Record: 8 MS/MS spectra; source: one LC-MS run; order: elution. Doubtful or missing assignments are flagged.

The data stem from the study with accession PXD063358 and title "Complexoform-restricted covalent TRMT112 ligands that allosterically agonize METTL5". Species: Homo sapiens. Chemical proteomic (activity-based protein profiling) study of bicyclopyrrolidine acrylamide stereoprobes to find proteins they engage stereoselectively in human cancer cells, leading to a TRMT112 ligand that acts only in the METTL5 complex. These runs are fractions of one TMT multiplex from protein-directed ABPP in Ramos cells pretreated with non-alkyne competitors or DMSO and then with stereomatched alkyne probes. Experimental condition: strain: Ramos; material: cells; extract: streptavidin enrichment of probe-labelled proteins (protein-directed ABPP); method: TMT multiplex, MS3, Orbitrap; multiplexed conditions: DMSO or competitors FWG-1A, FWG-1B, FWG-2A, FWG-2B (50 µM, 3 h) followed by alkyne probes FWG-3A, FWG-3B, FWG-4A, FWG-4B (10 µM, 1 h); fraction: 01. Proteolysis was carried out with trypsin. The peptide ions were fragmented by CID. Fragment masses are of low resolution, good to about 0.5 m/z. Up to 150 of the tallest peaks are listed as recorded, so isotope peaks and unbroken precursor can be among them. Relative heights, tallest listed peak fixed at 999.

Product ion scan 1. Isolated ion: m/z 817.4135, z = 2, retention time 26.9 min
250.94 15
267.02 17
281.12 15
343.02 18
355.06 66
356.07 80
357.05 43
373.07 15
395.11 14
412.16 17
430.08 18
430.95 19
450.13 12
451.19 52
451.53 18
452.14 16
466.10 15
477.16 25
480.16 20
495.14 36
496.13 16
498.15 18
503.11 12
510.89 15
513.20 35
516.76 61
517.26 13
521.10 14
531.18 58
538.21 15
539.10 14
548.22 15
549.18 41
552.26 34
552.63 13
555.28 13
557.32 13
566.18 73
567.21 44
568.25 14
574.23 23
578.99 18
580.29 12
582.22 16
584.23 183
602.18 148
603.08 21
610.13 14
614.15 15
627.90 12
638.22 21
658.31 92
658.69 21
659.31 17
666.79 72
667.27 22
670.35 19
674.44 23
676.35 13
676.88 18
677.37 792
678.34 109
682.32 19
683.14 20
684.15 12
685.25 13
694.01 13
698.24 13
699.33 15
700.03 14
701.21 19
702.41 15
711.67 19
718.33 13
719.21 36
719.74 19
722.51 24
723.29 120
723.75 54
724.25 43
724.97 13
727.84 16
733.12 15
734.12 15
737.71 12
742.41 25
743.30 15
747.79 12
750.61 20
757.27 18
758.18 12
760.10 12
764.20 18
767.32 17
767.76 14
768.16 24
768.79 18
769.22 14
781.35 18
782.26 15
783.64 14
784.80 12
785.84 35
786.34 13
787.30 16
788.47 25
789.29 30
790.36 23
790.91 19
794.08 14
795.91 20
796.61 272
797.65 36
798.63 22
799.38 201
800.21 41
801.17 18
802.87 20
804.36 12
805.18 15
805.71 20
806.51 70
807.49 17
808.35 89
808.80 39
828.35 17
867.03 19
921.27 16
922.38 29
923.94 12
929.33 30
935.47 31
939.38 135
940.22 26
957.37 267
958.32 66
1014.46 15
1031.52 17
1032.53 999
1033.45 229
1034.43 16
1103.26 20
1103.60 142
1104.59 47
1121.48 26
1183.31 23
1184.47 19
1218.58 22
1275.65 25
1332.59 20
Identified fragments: 451.19 [y1 +K(tmtpro)] | 677.37 [y3 +PE] | 806.51 [y4 +E] | 935.47 [y5 +E] | 1032.53 [y6 +P] | 516.76 [y6^2] | 1103.60 [y7 +A] | 552.26 [y7^2] | 1218.58 [y8 +D] | 1275.65 [y9 +G] | 1332.59 [y10 +G] | 666.79 [y10^2] | 723.29 [y11^2 +L] | 531.18 [b6] | 602.18 [b7 +A] | 957.37 [b10 +PEE] | 788.47 [y4-18] | 513.20 [b6-18] | 584.23 [b7-18] | 939.38 [b10-18] | 574.23 [a7] | 658.31 [y10-18^2 or y10-17^2] | 808.35 [parent-18^2] | 603.08 [b7 iso1] | 678.34 [y3 iso1] | 807.49 [y4 iso1] | 940.22 [b10-18 iso1] | 958.32 [b10 iso1] | 1033.45 [y6 iso1] | 1104.59 [y7 iso1]
Assignment: TSLGGDAPEEPEK(tmtpro)
Probability: 99%
Chemical formula: C63[13C]7H113N15[15N]2O27
Intensity explained: 58%
Order not fixed by the main ion series: T1-S2, P11-E12

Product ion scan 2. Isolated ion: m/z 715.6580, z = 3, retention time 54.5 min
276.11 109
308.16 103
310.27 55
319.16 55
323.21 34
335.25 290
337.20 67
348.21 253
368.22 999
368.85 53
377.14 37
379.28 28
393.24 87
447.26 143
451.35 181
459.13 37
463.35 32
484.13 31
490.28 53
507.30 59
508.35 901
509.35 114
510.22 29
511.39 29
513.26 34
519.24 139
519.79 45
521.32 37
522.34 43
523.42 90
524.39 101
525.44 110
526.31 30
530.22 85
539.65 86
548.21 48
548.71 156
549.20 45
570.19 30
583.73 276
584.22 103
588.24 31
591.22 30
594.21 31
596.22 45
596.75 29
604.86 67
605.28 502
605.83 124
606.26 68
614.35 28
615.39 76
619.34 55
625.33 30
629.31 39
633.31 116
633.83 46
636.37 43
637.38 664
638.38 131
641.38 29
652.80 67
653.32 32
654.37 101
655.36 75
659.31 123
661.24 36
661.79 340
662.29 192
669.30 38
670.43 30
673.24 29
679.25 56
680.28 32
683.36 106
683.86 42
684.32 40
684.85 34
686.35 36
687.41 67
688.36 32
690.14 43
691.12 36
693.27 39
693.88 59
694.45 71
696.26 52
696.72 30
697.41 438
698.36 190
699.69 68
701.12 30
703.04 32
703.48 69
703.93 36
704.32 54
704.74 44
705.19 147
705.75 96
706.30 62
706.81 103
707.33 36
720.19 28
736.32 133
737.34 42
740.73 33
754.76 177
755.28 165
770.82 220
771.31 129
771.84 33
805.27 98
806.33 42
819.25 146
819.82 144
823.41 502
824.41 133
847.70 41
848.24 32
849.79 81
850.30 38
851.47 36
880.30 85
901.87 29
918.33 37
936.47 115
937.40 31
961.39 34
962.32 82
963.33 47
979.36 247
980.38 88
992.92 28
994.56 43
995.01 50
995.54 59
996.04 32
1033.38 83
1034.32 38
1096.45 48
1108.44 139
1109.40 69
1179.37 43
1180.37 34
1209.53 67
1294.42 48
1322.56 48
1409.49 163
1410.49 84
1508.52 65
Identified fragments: 451.35 [y1 +K(tmtpro)] | 508.35 [y2 +G] | 637.38 [y3 +E] | 736.32 [y4 +V] | 519.24 [y7^2 +ADD] | 583.73 [y8^2 +E] | 633.31 [y9^2 +V] | 770.82 [y11^2 +DC(cam)] | 605.28 [b5] | 720.19 [b6 +D] | 880.30 [b7 +C(cam)] | 979.36 [b8 +V] | 1108.44 [b9 +E] | 1294.42 [b11 +AD] | 1409.49 [b12 +D] | 705.19 [b12^2] | 1508.52 [b13 +V] | 754.76 [b13^2] | 819.25 [b14^2 +E] | 619.34 [y3-18] | 588.24 [b5-17] | 961.39 [b8-18] | 962.32 [b8-17] | 509.35 [y2 iso1] | 638.38 [y3 iso1] | 737.34 [y4 iso1] | 963.33 [b8-17 iso1] | 980.38 [b8 iso1] | 1109.40 [b9 iso1] | 1410.49 [b12 iso1]
Assignment: VDENFDC(cam)VEADDVEGK(tmtpro)
Probability: 99%
Chemical formula: C83[13C]7H138N20[15N]2O36S
Intensity explained: 35%
Order not fixed by the main ion series: V1-F5, A10-D11

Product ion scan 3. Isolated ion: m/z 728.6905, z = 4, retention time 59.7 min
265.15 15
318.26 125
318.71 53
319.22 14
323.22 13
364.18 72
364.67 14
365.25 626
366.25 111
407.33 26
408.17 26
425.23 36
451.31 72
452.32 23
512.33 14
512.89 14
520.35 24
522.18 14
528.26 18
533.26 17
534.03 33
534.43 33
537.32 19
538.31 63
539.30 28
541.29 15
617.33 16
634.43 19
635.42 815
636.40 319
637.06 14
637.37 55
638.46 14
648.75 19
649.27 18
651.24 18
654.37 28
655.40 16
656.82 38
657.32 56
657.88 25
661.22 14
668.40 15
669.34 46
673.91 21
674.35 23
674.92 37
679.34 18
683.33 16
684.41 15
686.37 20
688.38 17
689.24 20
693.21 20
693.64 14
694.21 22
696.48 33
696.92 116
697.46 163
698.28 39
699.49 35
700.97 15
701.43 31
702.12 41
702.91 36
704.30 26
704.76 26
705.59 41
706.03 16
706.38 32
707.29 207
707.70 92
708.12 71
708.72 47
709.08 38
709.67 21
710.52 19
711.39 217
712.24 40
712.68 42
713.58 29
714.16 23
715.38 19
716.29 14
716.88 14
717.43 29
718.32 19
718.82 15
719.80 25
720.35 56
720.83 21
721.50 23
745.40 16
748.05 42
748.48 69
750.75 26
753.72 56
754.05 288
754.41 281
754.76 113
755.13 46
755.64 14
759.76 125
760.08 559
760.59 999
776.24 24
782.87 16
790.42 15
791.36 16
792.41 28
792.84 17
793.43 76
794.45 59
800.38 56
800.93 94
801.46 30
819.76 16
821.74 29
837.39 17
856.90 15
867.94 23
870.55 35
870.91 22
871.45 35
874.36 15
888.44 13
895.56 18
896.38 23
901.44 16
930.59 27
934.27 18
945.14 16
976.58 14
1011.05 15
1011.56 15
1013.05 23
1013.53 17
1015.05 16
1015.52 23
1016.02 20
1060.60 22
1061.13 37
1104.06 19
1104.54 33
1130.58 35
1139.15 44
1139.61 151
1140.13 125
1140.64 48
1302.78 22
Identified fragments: 451.31 [y1 +K(tmtpro)] | 538.31 [y2 +S] | 635.42 [y3 +P] | 318.26 [y3^2] | 793.43 [y5 +SA] | 534.43 [b2 +TK(tmtpro)] | 697.46 [b3 +Y] | 800.93 [b9^2] | 707.29 [b14^3] | 1139.15 [b16^2 +SA] | 760.08 [b16^3] | 520.35 [y2-18] | 452.32 [y1 iso1] | 539.30 [y2 iso1] | 636.40 [y3 iso1] | 698.28 [b3 iso1]
Assignment: TK(tmtpro)YPTQSGK(tmtpro)PPLLVSAPSK(tmtpro)
Probability: 99%
Chemical formula: C115[13C]21H226N26[15N]6O36
Intensity explained: 29%
Order not fixed by the main ion series: T1-K2, P4-K9, P10-V14, S15-A16

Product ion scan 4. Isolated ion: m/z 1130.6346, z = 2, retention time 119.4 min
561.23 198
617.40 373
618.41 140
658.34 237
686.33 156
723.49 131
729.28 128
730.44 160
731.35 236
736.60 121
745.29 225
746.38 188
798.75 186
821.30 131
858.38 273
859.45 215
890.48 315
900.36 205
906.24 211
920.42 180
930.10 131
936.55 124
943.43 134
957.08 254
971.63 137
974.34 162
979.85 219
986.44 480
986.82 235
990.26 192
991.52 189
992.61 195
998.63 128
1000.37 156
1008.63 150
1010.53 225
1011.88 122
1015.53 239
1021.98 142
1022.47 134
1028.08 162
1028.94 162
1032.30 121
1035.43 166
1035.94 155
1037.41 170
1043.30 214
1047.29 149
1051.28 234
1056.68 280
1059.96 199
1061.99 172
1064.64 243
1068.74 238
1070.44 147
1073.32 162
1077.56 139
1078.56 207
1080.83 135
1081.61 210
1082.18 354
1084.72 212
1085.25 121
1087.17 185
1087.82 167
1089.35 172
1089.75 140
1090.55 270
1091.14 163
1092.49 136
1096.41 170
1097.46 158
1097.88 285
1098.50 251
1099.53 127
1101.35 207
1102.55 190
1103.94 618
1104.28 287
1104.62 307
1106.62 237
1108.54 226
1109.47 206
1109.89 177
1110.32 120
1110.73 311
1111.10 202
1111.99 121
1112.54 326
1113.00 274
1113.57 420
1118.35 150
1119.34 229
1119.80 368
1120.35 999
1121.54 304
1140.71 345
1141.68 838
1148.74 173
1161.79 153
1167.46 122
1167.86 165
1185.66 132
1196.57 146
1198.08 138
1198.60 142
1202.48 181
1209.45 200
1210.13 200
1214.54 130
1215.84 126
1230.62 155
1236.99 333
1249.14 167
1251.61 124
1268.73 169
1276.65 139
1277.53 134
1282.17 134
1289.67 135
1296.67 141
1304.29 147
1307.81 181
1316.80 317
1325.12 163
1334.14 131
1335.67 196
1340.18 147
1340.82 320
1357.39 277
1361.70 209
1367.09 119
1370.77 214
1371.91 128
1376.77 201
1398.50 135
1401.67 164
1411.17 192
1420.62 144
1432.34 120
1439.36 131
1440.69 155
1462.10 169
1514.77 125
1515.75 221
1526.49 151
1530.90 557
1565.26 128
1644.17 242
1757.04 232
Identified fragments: 745.29 [y6] | 858.38 [y7 +L] | 986.44 [y8 +Q] | 1140.71 [y10 +PG] | 1268.73 [y11 +Q] | 617.40 [b3 +(tmtpro)-AQL] | 730.44 [b4 +L] | 890.48 [b5 +C(cam)] | 991.52 [b6 +T] | 1119.80 [b7 +Q] | 1401.67 [b10 +PGQ] | 1514.77 [b11 +L] | 618.41 [b3 iso1]
Assignment: (tmtpro)-AQLLC(cam)TQPGQLPFNVIR selected as M+1
Probability: 45%
Other possibilities: (tmtpro)-AQLLC(cam)TQPGQLPFN(deam)VIR - 20%; (tmtpro)-AQLLC(cam)TQPGQ(deam)LPFNVIR - 15%
Either deamidation, or the instrument picked a heavier isotope.

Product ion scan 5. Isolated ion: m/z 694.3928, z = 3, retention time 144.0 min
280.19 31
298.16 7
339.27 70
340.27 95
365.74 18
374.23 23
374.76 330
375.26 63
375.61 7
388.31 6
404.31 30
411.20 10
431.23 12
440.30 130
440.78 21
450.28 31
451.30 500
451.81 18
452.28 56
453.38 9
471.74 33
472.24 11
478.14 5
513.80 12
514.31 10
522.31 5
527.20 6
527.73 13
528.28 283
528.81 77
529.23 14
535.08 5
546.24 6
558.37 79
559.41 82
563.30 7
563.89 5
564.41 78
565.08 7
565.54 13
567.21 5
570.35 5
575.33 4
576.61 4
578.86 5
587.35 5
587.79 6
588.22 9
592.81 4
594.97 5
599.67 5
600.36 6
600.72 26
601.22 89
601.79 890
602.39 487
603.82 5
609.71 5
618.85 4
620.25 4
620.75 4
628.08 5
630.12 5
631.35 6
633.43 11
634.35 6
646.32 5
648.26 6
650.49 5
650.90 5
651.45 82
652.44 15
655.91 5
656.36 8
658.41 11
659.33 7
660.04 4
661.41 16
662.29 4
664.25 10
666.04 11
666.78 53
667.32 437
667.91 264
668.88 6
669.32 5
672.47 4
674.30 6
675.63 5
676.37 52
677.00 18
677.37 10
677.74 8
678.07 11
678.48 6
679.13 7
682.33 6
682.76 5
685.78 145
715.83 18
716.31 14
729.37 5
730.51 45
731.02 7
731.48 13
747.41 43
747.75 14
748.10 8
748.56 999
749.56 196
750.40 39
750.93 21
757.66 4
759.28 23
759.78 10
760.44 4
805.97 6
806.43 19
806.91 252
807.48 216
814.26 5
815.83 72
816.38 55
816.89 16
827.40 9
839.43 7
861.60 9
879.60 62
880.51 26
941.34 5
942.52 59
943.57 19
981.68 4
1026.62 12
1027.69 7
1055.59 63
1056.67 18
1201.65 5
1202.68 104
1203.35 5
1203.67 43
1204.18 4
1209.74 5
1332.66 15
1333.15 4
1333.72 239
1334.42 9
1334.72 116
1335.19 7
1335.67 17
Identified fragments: 451.30 [y1 +K(tmtpro)] | 564.41 [y2 +L] | 651.45 [y3 +S] | 748.56 [y4 +P] | 374.76 [y4^2] | 879.60 [y5 +M] | 440.30 [y5^2] | 404.31 [b1 +(tmtpro)-V] | 942.52 [b5] | 1055.59 [b6 +L] | 528.28 [b6^2] | 1202.68 [b7 +F] | 601.79 [b7^2] | 1333.72 [b8 +M] | 667.32 [b8^2] | 730.51 [y4-18] | 806.91 [b11-18^2] | 652.44 [y3 iso1] | 749.56 [y4 iso1] | 880.51 [y5 iso1] | 943.57 [b5 iso1] | 1056.67 [b6 iso1]
Assignment: (tmtpro)-VPYYDLFMPSLK(tmtpro)
Probability: 95%
Other possibilities: (tmtpro)-VPYYDIFMPSLK(tmtpro) - 5%
Mass alone cannot separate the I and L versions.
Chemical formula: C88[13C]14H155N15[15N]4O24S
Intensity explained: 60%
Order not fixed by the main ion series: P2-D5

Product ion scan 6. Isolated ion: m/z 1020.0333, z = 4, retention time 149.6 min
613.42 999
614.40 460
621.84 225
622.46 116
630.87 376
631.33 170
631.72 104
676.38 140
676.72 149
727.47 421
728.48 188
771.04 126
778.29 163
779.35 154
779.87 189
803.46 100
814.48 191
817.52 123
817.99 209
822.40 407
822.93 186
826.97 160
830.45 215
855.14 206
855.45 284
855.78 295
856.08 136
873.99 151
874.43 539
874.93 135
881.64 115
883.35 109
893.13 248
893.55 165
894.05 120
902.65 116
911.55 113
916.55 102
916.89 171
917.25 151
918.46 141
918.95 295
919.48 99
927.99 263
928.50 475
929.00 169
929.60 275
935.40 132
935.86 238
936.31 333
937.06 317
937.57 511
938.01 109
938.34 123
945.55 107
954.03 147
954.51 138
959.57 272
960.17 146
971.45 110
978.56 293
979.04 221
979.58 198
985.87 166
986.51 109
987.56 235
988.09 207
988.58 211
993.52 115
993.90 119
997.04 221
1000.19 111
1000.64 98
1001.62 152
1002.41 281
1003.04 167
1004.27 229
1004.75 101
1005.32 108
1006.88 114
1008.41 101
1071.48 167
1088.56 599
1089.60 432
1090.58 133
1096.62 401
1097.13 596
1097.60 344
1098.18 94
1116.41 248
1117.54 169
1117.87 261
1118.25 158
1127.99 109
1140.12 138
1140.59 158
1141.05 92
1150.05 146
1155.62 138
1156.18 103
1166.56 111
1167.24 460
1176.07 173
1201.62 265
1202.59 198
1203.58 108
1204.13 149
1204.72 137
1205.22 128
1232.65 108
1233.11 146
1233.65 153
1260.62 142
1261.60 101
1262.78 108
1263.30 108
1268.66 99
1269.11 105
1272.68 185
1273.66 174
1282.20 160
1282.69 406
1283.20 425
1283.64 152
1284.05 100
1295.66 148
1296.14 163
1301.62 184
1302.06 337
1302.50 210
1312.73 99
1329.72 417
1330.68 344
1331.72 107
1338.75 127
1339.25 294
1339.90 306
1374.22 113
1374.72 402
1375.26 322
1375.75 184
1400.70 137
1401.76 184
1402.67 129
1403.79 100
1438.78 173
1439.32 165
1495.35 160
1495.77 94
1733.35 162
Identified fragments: 613.42 [y5] | 727.47 [y6 +N] | 814.48 [y7 +S] | 928.50 [y8 +N] | 1088.56 [y9 +C(cam)] | 1201.62 [y10 +L] | 1272.68 [y11 +A] | 1329.72 [y12 +G] | 1400.70 [y13 +A] | 937.57 [b15^2] | 988.09 [b16^2 +T] | 1097.13 [b18^2 +AF] | 1140.59 [b19^2 +S] | 1204.72 [b21^2 +AG] | 1282.69 [b23^2 +GV] | 1339.25 [b24^2 +L] | 1374.72 [b25^2 +A] | 1438.78 [b27^2 +GA] | 1495.35 [b28^2 +L] | 1167.24 [b20-18^2] | 614.40 [y5 iso1] | 728.48 [y6 iso1] | 1089.60 [y9 iso1] | 1202.59 [y10 iso1] | 1273.66 [y11 iso1] | 1330.68 [y12 iso1]
Assignment: (tmtpro)-TLHGQ(deam)GFSQPSLTTLTAFSAGGVLAGALC(cam)NSNPELVR
Probability: 40%
Other possibilities: (tmtpro)-TLHGQGFSQ(deam)PSLTTLTAFSAGGVLAGALC(cam)NSNPELVR - 35%
The site of the modification is ambiguous.

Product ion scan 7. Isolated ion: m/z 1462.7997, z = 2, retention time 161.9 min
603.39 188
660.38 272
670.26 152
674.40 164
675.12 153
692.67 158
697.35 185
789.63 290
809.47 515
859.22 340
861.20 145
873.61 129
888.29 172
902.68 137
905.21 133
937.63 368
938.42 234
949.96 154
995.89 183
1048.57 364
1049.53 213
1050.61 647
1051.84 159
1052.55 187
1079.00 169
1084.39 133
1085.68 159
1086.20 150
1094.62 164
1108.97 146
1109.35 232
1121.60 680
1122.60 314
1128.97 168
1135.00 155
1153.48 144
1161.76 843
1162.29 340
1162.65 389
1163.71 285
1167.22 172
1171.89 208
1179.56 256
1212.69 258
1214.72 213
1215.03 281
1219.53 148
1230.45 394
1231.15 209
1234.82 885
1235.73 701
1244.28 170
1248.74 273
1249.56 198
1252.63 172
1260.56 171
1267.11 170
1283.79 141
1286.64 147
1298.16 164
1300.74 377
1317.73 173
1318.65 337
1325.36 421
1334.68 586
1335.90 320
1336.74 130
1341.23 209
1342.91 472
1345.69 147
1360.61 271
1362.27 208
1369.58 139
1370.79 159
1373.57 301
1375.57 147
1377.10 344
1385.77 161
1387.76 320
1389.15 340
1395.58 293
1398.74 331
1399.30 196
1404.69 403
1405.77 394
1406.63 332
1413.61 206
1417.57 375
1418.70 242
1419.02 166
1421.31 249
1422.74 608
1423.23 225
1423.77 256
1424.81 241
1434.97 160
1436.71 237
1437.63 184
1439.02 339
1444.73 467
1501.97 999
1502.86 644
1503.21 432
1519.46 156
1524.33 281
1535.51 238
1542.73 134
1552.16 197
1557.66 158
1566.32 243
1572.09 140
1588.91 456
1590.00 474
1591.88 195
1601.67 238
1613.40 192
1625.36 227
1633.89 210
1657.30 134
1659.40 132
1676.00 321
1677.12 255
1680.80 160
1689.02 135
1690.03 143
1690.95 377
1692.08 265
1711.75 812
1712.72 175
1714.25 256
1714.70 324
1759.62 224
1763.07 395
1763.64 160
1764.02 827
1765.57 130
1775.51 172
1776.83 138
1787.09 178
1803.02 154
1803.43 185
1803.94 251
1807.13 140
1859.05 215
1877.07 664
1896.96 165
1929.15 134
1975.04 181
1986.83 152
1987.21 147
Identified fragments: 809.47 [y7] | 937.63 [y8 +Q] | 1050.61 [y9 +L] | 1121.60 [y10 +A] | 1234.82 [y11 +L] | 1404.69 [y13 +AV] | 1501.97 [y14 +P] | 1588.91 [y15 +S] | 1676.00 [y16 +S] | 1763.07 [y17 +S] | 1975.04 [y19 +VL] | 660.38 [b4] | 789.63 [b5 +E] | 1048.57 [b7 +C(cam)V] | 1161.76 [b8 +L] | 1248.74 [b9 +S] | 1422.74 [b11 +SS] | 1803.02 [b15] | 1987.21 [b17 +AL] | 603.39 [y5-18] | 1317.73 [b10-18] | 1318.65 [b10-17] | 1049.53 [b7 iso1] | 1122.60 [y10 iso1] | 1235.73 [y11 iso1] | 1249.56 [b9 iso1] | 1405.77 [y13 iso1] | 1502.86 [y14 iso1] | 1590.00 [y15 iso1] | 1677.12 [y16 iso1]
Assignment: (tmtpro)-GLGQEC(cam)VLSSSPAVLALQTSLVFSR selected as M+1
Probability: 98%
Chemical formula: C122[13C]7H216N32[15N]2O40S
Intensity explained: 31%
Order not fixed by the main ion series: G1-Q4, A13-V14, T19-R25

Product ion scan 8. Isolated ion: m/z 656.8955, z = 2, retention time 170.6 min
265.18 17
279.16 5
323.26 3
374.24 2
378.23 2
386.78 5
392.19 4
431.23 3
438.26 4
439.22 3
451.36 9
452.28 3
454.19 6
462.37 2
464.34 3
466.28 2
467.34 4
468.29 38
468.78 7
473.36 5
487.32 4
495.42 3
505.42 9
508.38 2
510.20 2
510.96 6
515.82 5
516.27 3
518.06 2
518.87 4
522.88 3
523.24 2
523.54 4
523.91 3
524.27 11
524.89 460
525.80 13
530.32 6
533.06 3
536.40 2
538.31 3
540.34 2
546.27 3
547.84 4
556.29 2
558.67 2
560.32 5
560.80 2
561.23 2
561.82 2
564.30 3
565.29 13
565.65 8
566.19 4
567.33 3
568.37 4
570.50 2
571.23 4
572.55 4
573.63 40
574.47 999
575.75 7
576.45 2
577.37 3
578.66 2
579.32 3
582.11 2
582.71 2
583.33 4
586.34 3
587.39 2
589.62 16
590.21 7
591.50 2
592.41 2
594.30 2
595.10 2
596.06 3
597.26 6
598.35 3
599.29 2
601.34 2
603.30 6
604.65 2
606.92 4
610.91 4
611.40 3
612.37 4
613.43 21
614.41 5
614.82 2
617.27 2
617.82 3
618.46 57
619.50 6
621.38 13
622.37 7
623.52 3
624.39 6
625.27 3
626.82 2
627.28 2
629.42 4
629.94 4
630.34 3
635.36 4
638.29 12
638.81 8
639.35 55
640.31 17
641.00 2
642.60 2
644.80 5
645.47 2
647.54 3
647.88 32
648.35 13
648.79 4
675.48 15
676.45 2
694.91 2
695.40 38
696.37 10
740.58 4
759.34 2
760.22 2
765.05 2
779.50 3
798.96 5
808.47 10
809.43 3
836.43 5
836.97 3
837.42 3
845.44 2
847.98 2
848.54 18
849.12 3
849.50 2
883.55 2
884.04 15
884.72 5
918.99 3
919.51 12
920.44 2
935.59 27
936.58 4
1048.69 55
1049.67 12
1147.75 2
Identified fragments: 695.40 [y6] | 618.46 [b3 +(tmtpro)-SLL] | 935.59 [b6 +GPY] | 1048.69 [b7 +L] | 647.88 [parent-18^2] | 619.50 [b3 iso1] | 696.37 [y6 iso1] | 936.58 [b6 iso1] | 1049.67 [b7 iso1]
Assignment: (tmtpro)-SLLGPYLVF
Probability: 90%
Chemical formula: C59[13C]7H102N10[15N]2O15
Intensity explained: 10%
Order not fixed by the main ion series: S1-L3, G4-Y6, V8-F9